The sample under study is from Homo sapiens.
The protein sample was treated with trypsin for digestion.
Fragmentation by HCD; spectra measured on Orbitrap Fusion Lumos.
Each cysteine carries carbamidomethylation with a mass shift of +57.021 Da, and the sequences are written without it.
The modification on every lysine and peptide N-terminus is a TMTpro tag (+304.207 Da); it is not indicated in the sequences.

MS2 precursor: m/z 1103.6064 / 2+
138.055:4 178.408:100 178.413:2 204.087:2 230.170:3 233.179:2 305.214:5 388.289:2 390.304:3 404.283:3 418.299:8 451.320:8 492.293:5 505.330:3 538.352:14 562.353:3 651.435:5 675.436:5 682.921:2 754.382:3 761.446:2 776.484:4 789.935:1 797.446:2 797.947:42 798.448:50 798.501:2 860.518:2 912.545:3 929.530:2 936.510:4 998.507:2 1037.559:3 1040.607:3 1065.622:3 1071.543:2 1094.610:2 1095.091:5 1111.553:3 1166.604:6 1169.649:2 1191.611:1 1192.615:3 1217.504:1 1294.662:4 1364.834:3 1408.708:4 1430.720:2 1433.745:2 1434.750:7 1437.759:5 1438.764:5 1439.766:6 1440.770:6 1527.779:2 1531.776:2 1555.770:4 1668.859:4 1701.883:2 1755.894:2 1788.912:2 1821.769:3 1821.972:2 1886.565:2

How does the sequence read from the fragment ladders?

Since the precursor at m/z 1103.6064 has charge 2+, its neutral mass is 2205.198 Da.

In the y series, reading runs from the C-terminus and begins at water plus a proton (19.018):
y1 451.320: +432.302 = K(+304.21)
y2 538.352: +87.032 = S
y3 651.435: +113.083 = L/I
y4 798.501: +147.066 = F
y5 912.545: +114.044 = N
y6 1040.607: +128.062 = Q
y7 1169.649: +129.042 = E
y9 1430.720: +261.071 = a mass that would fit C(+57.02) + T, or M(+15.99) + N
y10 1531.776: +101.056 = T
y12 1701.883: +170.107 = a mass that would fit A + V, or G + L/I
y13 1788.912: +87.029 = S
Gap between the last y ion and the whole peptide (MH+): 417.29 = L/I with the terminal +304.21

b ladder as read from the N-terminus, with a proton (1.007) as the base:
b1 418.299: +417.292 = L/I with the terminal +304.21
b2 505.330: +87.031 = S
b3 562.353: +57.023 = G
b4 675.436: +113.083 = L/I
b5 776.484: +101.048 = T
b6 936.510: +160.026 = C(+57.02)
b7 1037.559: +101.049 = T
b8 1166.604: +129.045 = E
b9 1294.662: +128.058 = Q
b10 1408.708: +114.046 = N
b11 1555.770: +147.062 = F
b12 1668.859: +113.089 = L/I
b13 1755.894: +87.035 = S
Remaining mass between the last b ion and MH+ - H2O: 432.30 = K(+304.21)

Calculated mass 2205.196 Da; matched peptide LSGLTCTEQNFISK. These steps cannot tell L from I.

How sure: almost certain, 99%
Peaks accounted for: 538.35 -> y2 | 451.32 -> y1 | 418.30 -> b1 | 1166.60 -> b8 | 675.44 -> b4 | 1095.09 -> precursor-NH3++ | 651.44 -> y3 | 305.21 -> whole tag | 1555.77 -> b11 | 1668.86 -> b12 | 1294.66 -> b9 | 1408.71 -> b10 | 936.51 -> b6 | 776.48 -> b5 | 505.33 -> b2 | 390.30 -> a1 | 912.55 -> y5 | 562.35 -> b3 | 1037.56 -> b7 | 1040.61 -> y6 | 798.50 -> y4 | 1527.78 -> a11 | 1169.65 -> y7 | 1531.78 -> y10 | 1094.61 -> precursor-H2O++ | 1701.88 -> y12 | 1755.89 -> b13 | 1788.91 -> y13 | 1430.72 -> y9